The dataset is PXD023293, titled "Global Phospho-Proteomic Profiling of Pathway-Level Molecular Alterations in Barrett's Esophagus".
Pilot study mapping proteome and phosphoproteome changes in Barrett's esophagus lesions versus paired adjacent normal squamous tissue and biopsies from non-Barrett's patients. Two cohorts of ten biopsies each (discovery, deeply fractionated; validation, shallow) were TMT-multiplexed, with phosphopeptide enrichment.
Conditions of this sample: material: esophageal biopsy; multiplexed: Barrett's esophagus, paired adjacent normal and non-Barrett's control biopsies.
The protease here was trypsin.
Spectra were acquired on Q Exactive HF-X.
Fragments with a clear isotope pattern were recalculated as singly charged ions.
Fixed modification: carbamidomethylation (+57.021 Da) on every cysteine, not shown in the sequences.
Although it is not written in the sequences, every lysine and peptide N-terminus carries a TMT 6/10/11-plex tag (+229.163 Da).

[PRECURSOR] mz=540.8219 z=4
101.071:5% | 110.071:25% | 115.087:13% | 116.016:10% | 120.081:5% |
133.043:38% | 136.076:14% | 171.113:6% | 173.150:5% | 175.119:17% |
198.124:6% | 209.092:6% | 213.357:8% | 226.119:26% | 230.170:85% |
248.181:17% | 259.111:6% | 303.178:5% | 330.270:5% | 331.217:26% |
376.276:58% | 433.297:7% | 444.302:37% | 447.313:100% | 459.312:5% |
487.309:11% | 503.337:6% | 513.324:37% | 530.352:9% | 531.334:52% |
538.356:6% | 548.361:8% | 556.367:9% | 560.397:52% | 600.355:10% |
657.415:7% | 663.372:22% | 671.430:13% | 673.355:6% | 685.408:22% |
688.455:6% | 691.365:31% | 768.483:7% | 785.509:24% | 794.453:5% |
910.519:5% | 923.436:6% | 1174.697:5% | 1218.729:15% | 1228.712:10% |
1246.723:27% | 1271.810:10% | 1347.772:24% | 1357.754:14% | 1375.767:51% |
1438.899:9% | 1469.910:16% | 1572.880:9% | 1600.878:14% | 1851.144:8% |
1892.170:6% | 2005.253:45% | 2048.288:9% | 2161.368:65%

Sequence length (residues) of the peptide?
The peptide has 13 residues.

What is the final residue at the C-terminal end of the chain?
Lysine (K).

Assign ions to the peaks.
447.313 is y2, 230.170 is cleaved tag, 376.276 is y1, 531.334 is b3, 560.397 is y3, 1375.767 is b8, 133.043 is imm C(cam), 513.324 is b3-H2O, 444.302 is b2, 691.365 is b4, 1246.723 is b7, 226.119 is int PQ, 331.217 is b1, 785.509 is y5, 1347.772 is a8, 663.372 is a4, 685.408 is int PTKE, 1469.910 is y9, 1218.729 is a7, 1600.878 is b10, 1357.754 is b8-H2O, 671.430 is y4-NH3, 487.309 is int KE, 1271.810 is y7, 1228.712 is b7-H2O, 1572.880 is a10, 556.367 is int PTK, 768.483 is y5-NH3, 673.355 is b4-H2O, 198.124 is int PQ-CO, 503.337 is a3, 688.455 is y4, 538.356 is int PTK-H2O, 459.312 is int TK, 910.519 is int PTKEPQ, 101.071 is imm Q

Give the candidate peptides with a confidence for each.
  TLSCPTKEPQIAK (99%)